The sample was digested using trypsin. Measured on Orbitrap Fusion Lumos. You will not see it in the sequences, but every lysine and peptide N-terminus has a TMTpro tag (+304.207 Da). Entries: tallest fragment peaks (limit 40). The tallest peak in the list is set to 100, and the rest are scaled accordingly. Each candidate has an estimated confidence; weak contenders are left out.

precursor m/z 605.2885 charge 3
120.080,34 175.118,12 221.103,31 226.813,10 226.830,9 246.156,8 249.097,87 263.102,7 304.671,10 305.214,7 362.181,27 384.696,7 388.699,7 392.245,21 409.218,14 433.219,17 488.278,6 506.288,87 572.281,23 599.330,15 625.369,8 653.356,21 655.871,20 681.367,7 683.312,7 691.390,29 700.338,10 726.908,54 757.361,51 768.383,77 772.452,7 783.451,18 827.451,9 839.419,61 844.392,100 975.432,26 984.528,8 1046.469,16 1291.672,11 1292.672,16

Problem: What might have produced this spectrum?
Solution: SNFDAMSGQYYAR
ID confidence: confident

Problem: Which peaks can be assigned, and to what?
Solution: y1+ = 175.118 | y2+ = 246.156 | y3+ = 409.218 | y4+ = 572.281 | y5+ = 700.338 | y6+ = 757.361 | y7+ = 844.392 | y8+ = 975.432 | y9+ = 1046.469 | b1+ = 392.245 | b2+ = 506.288 | b3+ = 653.356 | b4+ = 768.383 | b5+ = 839.419 | y5-NH3+ = 683.312 | b2-H2O+ = 488.278 | internal FD = 263.102 | imm F = 120.080 | whole tag = 305.214

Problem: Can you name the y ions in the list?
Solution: y1, y2, y3, y4, y5, y6, y7, y8 and y9.